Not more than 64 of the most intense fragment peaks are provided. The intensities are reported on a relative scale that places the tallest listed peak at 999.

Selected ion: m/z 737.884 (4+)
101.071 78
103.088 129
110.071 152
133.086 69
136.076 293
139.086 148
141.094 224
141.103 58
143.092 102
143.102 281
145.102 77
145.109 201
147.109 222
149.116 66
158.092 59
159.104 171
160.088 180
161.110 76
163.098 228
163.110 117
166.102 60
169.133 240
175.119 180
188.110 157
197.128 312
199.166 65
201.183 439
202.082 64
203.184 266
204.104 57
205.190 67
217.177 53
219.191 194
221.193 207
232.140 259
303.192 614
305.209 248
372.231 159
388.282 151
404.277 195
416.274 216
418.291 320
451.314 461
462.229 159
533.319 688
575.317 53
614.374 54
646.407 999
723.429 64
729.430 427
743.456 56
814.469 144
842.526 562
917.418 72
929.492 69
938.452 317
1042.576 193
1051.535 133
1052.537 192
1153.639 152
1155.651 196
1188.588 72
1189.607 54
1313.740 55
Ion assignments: 175.119 (y1 +R) | 232.140 (y2 +G) | 462.229 (y4 +TE) | 575.317 (y5 +L) | 938.452 (y8 +YEA) | 1051.535 (y9 +I) | 1188.588 (y10 +H) | 404.277 (b1 +(+304.21)-V) | 533.319 (b2 +E) | 646.407 (b3 +I) | 743.456 (b4 +P) | 842.526 (b5 +V) | 158.092 (y1-NH3) | 202.082 (internal SGG) | 101.071 (imm Q) | 110.071 (imm H) | 136.076 (imm Y) | 305.209 (intact tag) | 1052.537 (y9 isotope)
Putative IDs:
1. (+304.21)-VEIPVIASGGAGNC(+57.02)QHIYEALTEGR picked at isotope +3 0.85
2. (+304.21)-VEIPVIASGGAGN(+0.98)C(+57.02)QHIYEALTEGR picked at isotope +2 0.10
The 1 Da shift has two readings: isotope or deamidation.
Monoisotopic mass: 2944.5020 Da; Matched intensity: 38%; Source protein: Imidazole glycerol phosphate synthase subunit HisF (hisF, B0JY78); Position in protein: 198-222; Organism: Microcystis aeruginosa; Order taken from the database: I6-Q15, Y18-A20, T22-E23

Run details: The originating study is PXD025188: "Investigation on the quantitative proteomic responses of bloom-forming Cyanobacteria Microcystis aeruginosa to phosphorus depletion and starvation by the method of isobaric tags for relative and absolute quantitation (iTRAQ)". The sample was prepared from Microcystis aeruginosa. The sample: strain: FACHB-905; material: cells; medium: BG-11 with varied phosphorus; time: 7 days; mixed conditions: phosphorus 5.4 mg/L (2 replicates), 0.054 mg/L (3 replicates), 0 mg/L (3 replicates); fraction: SCX fraction 8. Protease used: trypsin. Instrument used: Q Exactive HF. Fragmentation used: HCD.